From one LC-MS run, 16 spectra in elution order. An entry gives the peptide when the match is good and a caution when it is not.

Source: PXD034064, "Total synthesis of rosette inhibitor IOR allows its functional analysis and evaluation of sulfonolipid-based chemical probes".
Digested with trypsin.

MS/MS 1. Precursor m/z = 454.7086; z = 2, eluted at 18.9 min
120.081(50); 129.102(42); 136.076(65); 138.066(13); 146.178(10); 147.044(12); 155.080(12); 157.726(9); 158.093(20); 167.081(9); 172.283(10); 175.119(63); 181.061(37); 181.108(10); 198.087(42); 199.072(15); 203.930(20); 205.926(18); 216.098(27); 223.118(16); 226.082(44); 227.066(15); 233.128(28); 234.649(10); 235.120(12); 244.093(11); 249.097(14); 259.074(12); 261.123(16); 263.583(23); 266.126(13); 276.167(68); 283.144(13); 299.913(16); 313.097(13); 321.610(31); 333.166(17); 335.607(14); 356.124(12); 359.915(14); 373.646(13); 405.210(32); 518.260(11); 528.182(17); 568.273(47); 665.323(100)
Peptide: QDPYETR (90%)
Molecular formula: C38H57N11O15
Monoisotopic mass: 907.4036 Da
Measured neutral mass: 907.403 Da
Assigned peaks: {"136.076": "immonium Y", "158.093": "y1-NH3", "175.119": "y1", "216.098": "a2", "226.082": "b2-H2O", "227.066": "b2-NH3", "233.128": "internal PY-CO", "244.093": "b2", "261.123": "internal PY", "276.167": "y2", "333.166": "y5++", "405.210": "y3", "568.273": "y4", "665.323": "y5"}

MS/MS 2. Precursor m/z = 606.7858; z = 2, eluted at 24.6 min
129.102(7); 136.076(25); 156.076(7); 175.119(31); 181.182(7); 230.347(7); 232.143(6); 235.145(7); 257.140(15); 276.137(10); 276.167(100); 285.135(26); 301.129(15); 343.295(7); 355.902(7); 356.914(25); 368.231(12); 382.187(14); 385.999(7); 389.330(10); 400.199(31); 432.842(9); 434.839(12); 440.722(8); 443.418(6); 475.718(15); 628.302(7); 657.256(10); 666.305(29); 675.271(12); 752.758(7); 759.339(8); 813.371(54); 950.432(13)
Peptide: VYHFTSSDTR (90%)
Molecular formula: C53H77N15O18
Monoisotopic mass: 1211.5571 Da
Measured neutral mass: 1211.557 Da
Assigned peaks: {"136.076": "immonium Y", "175.119": "y1", "235.145": "a2", "257.140": "internal HF-CO", "276.167": "y2", "285.135": "internal HF", "301.129": "internal YH", "382.187": "b3-H2O", "400.199": "b3", "475.718": "y8++", "666.305": "y6", "813.371": "y7", "950.432": "y8"}

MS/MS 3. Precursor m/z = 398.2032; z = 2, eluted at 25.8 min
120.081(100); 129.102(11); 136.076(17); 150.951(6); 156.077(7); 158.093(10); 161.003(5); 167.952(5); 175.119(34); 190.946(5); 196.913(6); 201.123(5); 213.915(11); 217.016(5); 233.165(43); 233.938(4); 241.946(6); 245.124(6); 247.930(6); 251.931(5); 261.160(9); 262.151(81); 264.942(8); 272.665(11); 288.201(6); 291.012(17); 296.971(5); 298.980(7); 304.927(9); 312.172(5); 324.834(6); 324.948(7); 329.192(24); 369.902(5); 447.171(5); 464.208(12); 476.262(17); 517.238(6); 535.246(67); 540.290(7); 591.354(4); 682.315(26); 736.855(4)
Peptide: LFASDSR (90%)
Molecular formula: C34H54N10O12
Monoisotopic mass: 794.3923 Da
Measured neutral mass: 794.392 Da
Assigned peaks: {"120.081": "immonium F", "158.093": "y1-NH3", "175.119": "y1", "233.165": "a2", "245.124": "y2-NH3", "261.160": "b2", "262.151": "y2", "464.208": "y4", "517.238": "y5-H2O", "535.246": "y5", "682.315": "y6"}

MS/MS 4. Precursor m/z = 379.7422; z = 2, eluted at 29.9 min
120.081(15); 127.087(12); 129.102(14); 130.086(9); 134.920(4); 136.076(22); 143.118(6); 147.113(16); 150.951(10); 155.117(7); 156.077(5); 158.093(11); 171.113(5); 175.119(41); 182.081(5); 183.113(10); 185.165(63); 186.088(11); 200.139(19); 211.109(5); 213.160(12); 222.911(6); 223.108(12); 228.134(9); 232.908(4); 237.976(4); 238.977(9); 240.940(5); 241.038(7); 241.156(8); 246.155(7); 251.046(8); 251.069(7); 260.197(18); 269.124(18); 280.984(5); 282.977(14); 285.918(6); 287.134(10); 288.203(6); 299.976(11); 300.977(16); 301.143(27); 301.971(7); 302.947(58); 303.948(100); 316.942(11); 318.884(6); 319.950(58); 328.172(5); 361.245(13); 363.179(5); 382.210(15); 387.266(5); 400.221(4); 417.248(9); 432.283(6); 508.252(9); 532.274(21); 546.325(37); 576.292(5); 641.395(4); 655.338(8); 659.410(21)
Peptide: VLNATLK (95%)
Molecular formula: C34H63N9O10
Monoisotopic mass: 757.4698 Da
Measured neutral mass: 757.470 Da
Assigned peaks: {"129.102": "y1-H2O", "130.086": "y1-NH3", "147.113": "y1", "185.165": "a2", "213.160": "b2", "260.197": "y2", "269.124": "internal NAT-H2O", "287.134": "internal NAT", "361.245": "y3", "400.221": "internal LNAT", "432.283": "y4", "546.325": "y5", "641.395": "y6-H2O", "659.410": "y6"}

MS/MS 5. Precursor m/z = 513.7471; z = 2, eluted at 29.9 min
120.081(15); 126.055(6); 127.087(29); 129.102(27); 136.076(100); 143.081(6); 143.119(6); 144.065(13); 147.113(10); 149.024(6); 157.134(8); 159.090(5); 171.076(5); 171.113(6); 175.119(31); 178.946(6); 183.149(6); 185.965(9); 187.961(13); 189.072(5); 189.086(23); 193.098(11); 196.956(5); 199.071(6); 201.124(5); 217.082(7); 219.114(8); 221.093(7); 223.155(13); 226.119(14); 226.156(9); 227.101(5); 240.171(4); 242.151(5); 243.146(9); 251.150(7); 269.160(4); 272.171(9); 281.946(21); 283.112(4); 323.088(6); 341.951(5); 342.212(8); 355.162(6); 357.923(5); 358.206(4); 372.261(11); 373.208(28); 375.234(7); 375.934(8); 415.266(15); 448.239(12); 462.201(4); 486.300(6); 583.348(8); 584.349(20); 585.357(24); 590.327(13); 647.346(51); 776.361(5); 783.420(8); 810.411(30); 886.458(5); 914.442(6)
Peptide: DTYGSQLSR (80%)
Measured neutral mass: 1025.480 Da
Assigned peaks: {"136.076": "immonium Y", "175.119": "y1", "189.086": "a2", "199.071": "b2-H2O", "217.082": "b2", "243.146": "y4-H2O++", "358.206": "y3-NH3", "375.234": "y3", "590.327": "y5", "647.346": "y6", "810.411": "y7"}

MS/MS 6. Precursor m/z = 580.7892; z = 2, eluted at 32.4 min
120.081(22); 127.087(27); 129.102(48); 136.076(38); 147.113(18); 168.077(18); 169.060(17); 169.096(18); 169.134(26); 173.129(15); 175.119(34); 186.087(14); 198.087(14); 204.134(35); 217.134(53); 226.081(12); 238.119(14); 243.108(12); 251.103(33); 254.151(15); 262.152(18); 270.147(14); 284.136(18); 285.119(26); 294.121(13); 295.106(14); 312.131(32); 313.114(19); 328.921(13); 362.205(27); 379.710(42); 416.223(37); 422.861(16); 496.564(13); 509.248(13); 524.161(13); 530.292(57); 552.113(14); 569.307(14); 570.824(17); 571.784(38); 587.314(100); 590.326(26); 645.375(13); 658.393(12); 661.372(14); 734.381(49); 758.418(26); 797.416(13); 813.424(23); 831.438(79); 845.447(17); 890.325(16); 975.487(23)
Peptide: QGGSPFGPAGTGK (99%)
Molecular formula: C50H77N15O17
Monoisotopic mass: 1159.5622 Da
Measured neutral mass: 1159.564 Da
Assigned peaks: {"120.081": "immonium F", "129.102": "y1-H2O", "147.113": "y1", "168.077": "b2-H2O", "169.060": "b2-NH3", "169.096": "internal PA", "186.087": "b2", "204.134": "y2", "226.081": "b3-NH3", "243.108": "b3", "312.131": "b4-H2O", "313.114": "b4-NH3", "362.205": "y4", "416.223": "y9++", "530.292": "y6", "569.307": "y7-H2O", "571.784": "parent-H2O++", "587.314": "y7", "734.381": "y8", "813.424": "y9-H2O", "831.438": "y9", "975.487": "y11"}

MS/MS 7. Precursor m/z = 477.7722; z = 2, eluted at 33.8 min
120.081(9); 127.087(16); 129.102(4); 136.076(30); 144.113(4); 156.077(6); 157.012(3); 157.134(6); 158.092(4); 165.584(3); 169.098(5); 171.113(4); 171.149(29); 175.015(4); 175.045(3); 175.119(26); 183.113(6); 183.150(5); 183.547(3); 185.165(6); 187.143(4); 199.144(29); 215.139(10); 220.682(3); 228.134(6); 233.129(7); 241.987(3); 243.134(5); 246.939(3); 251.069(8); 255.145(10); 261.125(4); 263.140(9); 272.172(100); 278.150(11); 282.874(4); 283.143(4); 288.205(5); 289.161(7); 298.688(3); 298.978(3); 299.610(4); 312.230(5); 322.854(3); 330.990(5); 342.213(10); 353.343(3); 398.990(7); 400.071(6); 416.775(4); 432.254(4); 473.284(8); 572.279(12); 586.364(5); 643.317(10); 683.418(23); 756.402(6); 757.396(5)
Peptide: VVLAGAGDPR (80%)
Measured neutral mass: 953.530 Da
Assigned peaks: {"158.092": "y1-NH3", "171.149": "a2", "175.119": "y1", "199.144": "b2", "255.145": "y2-NH3", "272.172": "y2", "312.230": "b3", "572.279": "y6", "643.317": "y7", "756.402": "y8"}

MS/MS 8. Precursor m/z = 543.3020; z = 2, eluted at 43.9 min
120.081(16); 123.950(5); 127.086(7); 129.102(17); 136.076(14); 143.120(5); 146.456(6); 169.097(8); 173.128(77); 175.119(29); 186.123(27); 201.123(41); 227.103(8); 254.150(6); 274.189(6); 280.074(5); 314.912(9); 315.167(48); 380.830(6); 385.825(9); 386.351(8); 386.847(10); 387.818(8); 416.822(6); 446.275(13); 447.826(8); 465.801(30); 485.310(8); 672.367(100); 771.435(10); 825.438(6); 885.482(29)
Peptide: SINVPETAVR (95%)
Molecular formula: C46H80N14O16
Monoisotopic mass: 1084.5877 Da
Measured neutral mass: 1084.589 Da
Assigned peaks: {"173.128": "a2", "175.119": "y1", "201.123": "b2", "227.103": "internal PE", "274.189": "y2", "315.167": "b3", "446.275": "y4", "672.367": "y6", "771.435": "y7", "885.482": "y8"}

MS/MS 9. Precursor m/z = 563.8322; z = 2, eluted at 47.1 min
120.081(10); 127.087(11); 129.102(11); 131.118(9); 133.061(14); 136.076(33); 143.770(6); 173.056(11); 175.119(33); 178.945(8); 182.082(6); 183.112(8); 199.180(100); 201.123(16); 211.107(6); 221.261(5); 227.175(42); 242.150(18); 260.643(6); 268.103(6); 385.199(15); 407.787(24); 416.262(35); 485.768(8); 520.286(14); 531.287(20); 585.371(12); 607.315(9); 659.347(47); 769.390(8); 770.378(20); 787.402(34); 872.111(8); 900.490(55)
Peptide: LILQQDAAVR (99%)
Molecular formula: C49H87N15O15
Monoisotopic mass: 1125.6506 Da
Measured neutral mass: 1125.650 Da
Assigned peaks: {"175.119": "y1", "199.180": "a2", "227.175": "b2", "242.150": "internal LQ", "385.199": "y7-H2O++", "416.262": "y4", "531.287": "y5", "659.347": "y6", "769.390": "y7-H2O", "770.378": "y7-NH3", "787.402": "y7", "900.490": "y8"}

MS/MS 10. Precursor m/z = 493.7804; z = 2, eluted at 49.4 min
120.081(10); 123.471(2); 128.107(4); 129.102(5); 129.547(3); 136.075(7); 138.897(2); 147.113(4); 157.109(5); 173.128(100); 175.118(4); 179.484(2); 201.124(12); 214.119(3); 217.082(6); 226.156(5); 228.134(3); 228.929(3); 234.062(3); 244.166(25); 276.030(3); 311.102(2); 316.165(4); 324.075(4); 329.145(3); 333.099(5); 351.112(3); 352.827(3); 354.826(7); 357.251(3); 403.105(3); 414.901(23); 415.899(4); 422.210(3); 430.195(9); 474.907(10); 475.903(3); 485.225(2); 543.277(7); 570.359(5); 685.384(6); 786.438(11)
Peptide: SITDVNLPK (90%)
Molecular formula: C43H75N11O15
Monoisotopic mass: 985.5444 Da
Measured neutral mass: 985.546 Da
Assigned peaks: {"129.102": "y1-H2O", "147.113": "y1", "173.128": "a2", "201.124": "b2", "214.119": "internal VN", "217.082": "internal TD", "226.156": "y2-H2O", "228.134": "internal NL", "244.166": "y2", "329.145": "internal DVN", "357.251": "y3", "430.195": "internal TDVN", "570.359": "y5", "685.384": "y6", "786.438": "y7"}

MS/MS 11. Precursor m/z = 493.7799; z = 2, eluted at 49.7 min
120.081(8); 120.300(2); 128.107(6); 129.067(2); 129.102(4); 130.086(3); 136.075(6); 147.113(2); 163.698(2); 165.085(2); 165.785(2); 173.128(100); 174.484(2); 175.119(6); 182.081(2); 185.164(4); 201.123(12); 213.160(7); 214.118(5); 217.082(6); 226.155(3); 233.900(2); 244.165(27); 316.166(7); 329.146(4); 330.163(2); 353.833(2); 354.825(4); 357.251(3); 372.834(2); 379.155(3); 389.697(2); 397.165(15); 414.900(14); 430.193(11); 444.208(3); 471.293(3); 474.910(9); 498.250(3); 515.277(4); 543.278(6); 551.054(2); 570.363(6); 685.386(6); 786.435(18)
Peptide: SITDVNLPK (99%)
Molecular formula: C43H75N11O15
Monoisotopic mass: 985.5444 Da
Measured neutral mass: 985.545 Da
Assigned peaks: {"129.102": "y1-H2O", "130.086": "y1-NH3", "147.113": "y1", "173.128": "a2", "201.123": "b2", "214.118": "internal VN", "217.082": "internal TD", "226.155": "y2-H2O", "244.165": "y2", "329.146": "internal DVN", "330.163": "internal ITD", "357.251": "y3", "430.193": "internal TDVN", "471.293": "y4", "498.250": "b5-H2O", "570.363": "y5", "685.386": "y6", "786.435": "y7"}

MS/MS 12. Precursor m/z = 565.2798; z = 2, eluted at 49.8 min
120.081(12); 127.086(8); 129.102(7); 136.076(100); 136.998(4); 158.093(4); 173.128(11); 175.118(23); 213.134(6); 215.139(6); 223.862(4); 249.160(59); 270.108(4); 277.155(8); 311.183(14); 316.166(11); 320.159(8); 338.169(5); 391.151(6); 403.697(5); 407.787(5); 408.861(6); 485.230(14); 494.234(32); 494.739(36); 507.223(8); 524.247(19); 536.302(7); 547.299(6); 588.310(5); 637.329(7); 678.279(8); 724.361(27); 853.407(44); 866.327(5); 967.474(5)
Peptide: YLESLGYER (90%)
Molecular formula: C51H76N12O17
Monoisotopic mass: 1128.5451 Da
Measured neutral mass: 1128.545 Da
Assigned peaks: {"136.076": "immonium Y", "158.093": "y1-NH3", "175.118": "y1", "249.160": "a2", "277.155": "b2", "507.223": "y4-NH3", "524.247": "y4", "588.310": "b5-H2O", "637.329": "y5", "724.361": "y6", "853.407": "y7"}

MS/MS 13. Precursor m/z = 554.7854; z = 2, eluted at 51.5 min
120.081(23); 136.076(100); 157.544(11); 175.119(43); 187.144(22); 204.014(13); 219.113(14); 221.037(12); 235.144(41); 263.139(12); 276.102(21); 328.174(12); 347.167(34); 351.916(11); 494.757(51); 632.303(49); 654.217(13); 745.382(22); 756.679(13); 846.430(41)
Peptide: VYTIGLDGDR (95%)
Molecular formula: C48H77N13O17
Monoisotopic mass: 1107.5560 Da
Measured neutral mass: 1107.556 Da
Assigned peaks: {"136.076": "immonium Y", "175.119": "y1", "235.144": "a2", "263.139": "b2", "347.167": "y3", "632.303": "y6", "745.382": "y7", "846.430": "y8"}

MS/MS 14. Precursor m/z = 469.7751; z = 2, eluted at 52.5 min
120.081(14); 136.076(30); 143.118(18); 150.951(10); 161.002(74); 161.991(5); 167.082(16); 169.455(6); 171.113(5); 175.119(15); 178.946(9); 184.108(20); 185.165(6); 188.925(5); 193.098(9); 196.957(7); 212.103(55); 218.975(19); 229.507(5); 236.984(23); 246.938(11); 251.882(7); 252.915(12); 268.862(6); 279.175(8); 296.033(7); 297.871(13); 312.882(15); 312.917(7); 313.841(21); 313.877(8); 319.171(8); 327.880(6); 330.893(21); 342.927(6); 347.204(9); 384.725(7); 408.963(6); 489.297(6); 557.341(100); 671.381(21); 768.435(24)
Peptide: GLPNPLTAR (80%)
Measured neutral mass: 937.536 Da
Assigned peaks: {"143.118": "a2", "171.113": "b2", "175.119": "y1", "279.175": "y5++", "347.204": "y3", "384.725": "y7++", "557.341": "y5", "671.381": "y6", "768.435": "y7"}

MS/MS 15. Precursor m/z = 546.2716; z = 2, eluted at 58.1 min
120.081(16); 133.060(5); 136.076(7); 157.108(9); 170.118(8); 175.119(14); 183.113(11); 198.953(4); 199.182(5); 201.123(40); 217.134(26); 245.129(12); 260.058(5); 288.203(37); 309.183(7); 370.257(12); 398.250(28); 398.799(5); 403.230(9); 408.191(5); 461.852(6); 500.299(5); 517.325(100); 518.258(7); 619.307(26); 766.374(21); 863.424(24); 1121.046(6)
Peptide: EVPFTDDLR (99%)
Molecular formula: C48H74N12O17
Monoisotopic mass: 1090.5295 Da
Measured neutral mass: 1090.529 Da
Assigned peaks: {"120.081": "immonium F", "157.108": "y1-H2O", "175.119": "y1", "201.123": "a2", "217.134": "internal PF-CO", "245.129": "internal PF", "288.203": "y2", "403.230": "y3", "518.258": "y4", "619.307": "y5", "766.374": "y6", "863.424": "y7"}

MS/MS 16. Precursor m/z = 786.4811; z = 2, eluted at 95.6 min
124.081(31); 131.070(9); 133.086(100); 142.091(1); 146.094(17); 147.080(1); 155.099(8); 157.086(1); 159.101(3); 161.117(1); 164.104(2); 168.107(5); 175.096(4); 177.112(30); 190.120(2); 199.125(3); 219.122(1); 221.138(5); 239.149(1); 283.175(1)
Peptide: no peptide assigned
Measured neutral mass: 1570.948 Da